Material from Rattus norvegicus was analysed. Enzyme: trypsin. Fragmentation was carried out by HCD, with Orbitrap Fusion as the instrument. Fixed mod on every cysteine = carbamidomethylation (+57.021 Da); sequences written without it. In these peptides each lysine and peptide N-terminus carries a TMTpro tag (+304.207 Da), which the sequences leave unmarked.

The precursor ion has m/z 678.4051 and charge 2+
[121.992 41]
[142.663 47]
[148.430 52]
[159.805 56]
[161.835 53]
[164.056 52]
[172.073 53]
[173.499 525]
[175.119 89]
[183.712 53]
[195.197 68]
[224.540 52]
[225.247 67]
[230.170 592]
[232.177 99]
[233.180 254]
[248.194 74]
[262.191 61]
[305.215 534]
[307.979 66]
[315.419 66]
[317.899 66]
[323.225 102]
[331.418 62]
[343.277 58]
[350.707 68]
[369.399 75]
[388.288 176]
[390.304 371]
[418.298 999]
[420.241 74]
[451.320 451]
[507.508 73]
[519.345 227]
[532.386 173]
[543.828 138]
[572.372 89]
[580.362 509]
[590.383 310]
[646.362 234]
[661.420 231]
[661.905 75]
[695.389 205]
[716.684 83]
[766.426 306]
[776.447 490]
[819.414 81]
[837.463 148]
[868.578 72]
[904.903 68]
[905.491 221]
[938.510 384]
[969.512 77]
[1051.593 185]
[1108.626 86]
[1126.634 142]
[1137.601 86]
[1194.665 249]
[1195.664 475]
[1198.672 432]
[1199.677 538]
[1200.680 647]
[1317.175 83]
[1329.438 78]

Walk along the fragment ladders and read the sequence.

A neutral mass of 1354.796 Da follows from the precursor at m/z 678.4051 with charge 2+.

y fragments, read from the C-terminus, starting with one water and one proton (19.018):
y1 451.320: +432.302 = K(+304.21)
y2 580.362: +129.042 = E
y3 695.389: +115.027 = D
y4 766.426: +71.037 = A
y5 837.463: +71.037 = A
y6 938.510: +101.047 = T
From the final y ion to the whole peptide (MH+): 417.29 = L/I with the terminal +304.21

b ladder from the N-terminus, baseline proton = 1.007:
b1 418.298: +417.291 = L/I with the terminal +304.21
b2 519.345: +101.047 = T
b3 590.383: +71.038 = A
b4 661.420: +71.037 = A
b5 776.447: +115.027 = D
b6 905.491: +129.044 = E
How far from the last b ion to MH+ minus water? 432.30 = K(+304.21)

Spectrum assigned to LTAADEK (calc. 1354.795 Da). Note that the steps do not separate L from I.

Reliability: 0.85
Lower-ranked matches: ITAADEK (prob. 0.10)
What each peak is, taking the likeliest candidate:
305.215: tag ion
390.304: a1
418.298: b1
451.320: y1
519.345: b2
572.372: b3-H2O
580.362: y2
590.383: b3
661.420: b4
695.389: y3
766.426: y4
776.447: b5
837.463: y5
905.491: b6
938.510: y6